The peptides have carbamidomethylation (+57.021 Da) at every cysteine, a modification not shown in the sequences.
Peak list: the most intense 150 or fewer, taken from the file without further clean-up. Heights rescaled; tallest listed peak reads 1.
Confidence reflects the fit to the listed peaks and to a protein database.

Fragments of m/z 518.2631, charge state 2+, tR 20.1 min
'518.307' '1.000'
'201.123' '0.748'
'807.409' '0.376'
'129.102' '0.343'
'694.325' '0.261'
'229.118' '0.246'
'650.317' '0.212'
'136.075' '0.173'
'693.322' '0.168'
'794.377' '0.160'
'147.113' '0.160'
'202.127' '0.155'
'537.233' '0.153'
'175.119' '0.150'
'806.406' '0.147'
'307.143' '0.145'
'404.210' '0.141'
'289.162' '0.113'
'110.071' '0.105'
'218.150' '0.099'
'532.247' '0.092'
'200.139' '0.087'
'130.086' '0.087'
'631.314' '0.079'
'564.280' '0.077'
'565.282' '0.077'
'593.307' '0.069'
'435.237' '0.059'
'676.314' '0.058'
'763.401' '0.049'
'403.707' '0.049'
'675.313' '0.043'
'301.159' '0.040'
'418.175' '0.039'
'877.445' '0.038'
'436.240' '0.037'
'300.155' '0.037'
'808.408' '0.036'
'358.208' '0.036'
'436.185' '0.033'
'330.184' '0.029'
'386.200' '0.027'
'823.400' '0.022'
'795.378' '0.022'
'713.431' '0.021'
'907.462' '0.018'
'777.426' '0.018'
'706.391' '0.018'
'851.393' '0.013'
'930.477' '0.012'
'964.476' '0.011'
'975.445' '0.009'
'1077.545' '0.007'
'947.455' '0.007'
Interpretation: ASNIITECK 99%
PTMs: only the fixed ones; Chemical formula: C42H74N12O16S; Monoisotopic mass: 1034.5066 Da; Precursor mass error: +4.8 ppm; Explained intensity: 21%; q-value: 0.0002; Observed mass: 1034.512 Da
Fragment ions: 129.102 y1-H2O; 130.086 y1-NH3; 147.113 y1; 307.143 y2; 358.208 a4; 386.200 b4; 418.175 y3-H2O; 436.185 y3; 537.233 y4; 650.317 y5; 763.401 y6; 877.445 y7; 947.455 y8-NH3; 964.476 y8

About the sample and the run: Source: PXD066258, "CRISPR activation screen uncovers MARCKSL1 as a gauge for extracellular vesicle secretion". Sample origin: Homo sapiens. Cleavage enzyme: trypsin. Precursor fragmentation: HCD.